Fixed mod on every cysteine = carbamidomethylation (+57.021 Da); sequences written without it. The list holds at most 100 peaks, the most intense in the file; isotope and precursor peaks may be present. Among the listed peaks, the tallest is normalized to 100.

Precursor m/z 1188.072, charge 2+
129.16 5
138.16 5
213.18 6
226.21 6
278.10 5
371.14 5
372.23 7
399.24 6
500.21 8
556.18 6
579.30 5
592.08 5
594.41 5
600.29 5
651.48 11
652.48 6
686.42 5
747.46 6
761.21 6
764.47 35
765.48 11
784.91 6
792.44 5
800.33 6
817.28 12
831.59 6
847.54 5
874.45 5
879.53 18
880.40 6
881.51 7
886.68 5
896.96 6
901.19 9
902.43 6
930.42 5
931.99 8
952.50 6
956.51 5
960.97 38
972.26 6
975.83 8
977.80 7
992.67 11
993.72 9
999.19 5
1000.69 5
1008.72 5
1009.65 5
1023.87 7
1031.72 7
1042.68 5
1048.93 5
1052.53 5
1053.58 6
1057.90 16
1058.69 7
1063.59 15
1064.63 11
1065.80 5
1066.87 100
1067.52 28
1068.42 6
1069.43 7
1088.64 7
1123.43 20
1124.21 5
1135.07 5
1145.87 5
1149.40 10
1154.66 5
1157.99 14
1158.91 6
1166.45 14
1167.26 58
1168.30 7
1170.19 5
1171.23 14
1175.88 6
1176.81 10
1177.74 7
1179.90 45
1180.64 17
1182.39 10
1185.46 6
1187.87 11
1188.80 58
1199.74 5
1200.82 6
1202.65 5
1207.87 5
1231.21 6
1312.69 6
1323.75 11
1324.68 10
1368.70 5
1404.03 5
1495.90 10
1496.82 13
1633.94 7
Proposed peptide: (+43.01)-SIPDGTEHGDFLALDLGGTNFR (very likely)
Modified residues: carbamylation on the N-terminus | Theoretical neutral mass: 2374.1190 Da | Intensity explained: 35% | Cleavages seen: 14 of 21 | Protein: Hexokinase-1 (Hk1, P17710) | Location: 574-595 | Measured neutral mass: 2374.129 Da
Peak labels: 1066.87 [y20^2], 764.47 [y7], 1123.43 [y21^2], 879.53 [y8], 1063.59 [y10], 1496.82 [b14], 817.28 [y15^2], 765.48 [y7 13C], 651.48 [y6], 1323.75 [y12], 1064.63 [y10 13C], 992.67 [y9], 1324.68 [y12 13C], 1176.81 [y11], 1495.90 [y14], 993.72 [y9 13C], 931.99 [y17^2], 1177.74 [y11 13C], 881.51 [y16^2], 1312.69 [b12], 226.21 [b2-H2O], 652.48 [y6 13C], 747.46 [y7-NH3], 1052.53 [b10], 594.41 [y5]

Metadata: Source organism: Mus musculus. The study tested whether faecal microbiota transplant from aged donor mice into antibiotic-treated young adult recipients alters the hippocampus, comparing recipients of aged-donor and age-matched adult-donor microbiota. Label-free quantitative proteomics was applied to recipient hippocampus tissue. The protein sample was treated with trypsin for digestion. Fragment spectra were generated by HCD and measured on Orbitrap Fusion ETD. Expect fragment mass errors of up to 0.5 m/z.